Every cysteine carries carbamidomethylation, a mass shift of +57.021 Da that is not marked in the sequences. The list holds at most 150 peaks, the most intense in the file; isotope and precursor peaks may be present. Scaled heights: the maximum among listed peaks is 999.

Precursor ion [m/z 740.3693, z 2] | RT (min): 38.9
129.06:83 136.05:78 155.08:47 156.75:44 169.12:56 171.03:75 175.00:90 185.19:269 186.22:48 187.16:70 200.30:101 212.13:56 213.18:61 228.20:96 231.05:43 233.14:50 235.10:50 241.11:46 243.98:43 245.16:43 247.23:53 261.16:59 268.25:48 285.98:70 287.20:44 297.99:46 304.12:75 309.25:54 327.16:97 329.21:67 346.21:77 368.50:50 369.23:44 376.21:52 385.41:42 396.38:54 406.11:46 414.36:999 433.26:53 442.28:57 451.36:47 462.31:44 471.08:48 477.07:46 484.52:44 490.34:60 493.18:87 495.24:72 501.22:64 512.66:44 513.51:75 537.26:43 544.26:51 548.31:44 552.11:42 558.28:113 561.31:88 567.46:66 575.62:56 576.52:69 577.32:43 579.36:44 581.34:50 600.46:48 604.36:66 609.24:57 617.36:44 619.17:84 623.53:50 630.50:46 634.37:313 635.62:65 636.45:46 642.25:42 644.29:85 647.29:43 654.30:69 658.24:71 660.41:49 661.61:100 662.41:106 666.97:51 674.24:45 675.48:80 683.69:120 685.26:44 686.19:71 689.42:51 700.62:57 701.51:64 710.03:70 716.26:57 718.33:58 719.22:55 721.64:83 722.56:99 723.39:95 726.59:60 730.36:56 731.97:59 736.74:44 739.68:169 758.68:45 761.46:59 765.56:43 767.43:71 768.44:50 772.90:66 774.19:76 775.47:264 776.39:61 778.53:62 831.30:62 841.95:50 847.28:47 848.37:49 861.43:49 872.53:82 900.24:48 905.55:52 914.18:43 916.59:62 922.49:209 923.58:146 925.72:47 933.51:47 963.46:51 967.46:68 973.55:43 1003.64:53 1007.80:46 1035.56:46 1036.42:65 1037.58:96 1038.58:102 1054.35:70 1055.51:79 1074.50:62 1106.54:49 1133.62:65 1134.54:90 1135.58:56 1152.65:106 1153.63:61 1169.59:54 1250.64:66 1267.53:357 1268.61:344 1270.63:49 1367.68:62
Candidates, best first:
1. LVDDDFLTKEER (0.99)
PTMs: none; Precursor mass error: -0.8 ppm; Explained intensity: 26%; Bond coverage: 9 of 11; Order not fixed by the main ion series: L1-V2, E11-R12
Peak identities: a2 at 185.19; b2 at 213.18; y2 at 304.12; y3 at 433.26; y4-17 at 544.26; b5 at 558.28; y4 at 561.31; y10(2+) at 634.37; y5-18 or b11-18(2+) at 644.29; y5 at 662.41; y6 at 775.47; y6 isotope at 776.39; y7-17 at 905.55; y7 at 922.49; y7 isotope at 923.58; y8 at 1037.58; y9-18 at 1134.54; y9 at 1152.65; y9 isotope at 1153.63; y10-17 at 1250.64; y10 at 1267.53; y10 isotope at 1268.61

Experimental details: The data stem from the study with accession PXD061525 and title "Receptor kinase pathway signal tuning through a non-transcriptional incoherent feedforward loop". The material is from Arabidopsis thaliana. The study asks how CLE45 peptide signalling through the receptor kinase BAM3 regulates its downstream effector MAKR5 in Arabidopsis vascular development. MAKR5-GFP was immunoprecipitated from wild-type or bam3-2 backgrounds after mock or CLE45 treatment in three experiments (roots, seedlings, VISUAL-assay cotyledons). Interactors and MAKR5 phosphorylation were analysed by LC-MS/MS. Sample details: treatment: CLE45 peptide; material: roots; dose: 20 nM; time: 3 h treatment; extract: anti-GFP immunoprecipitate, gel lane 15-250 kDa. Proteolysis was carried out with trypsin. Measurements were performed with Orbitrap Fusion as the instrument. Fragment tolerance: 0.5 m/z.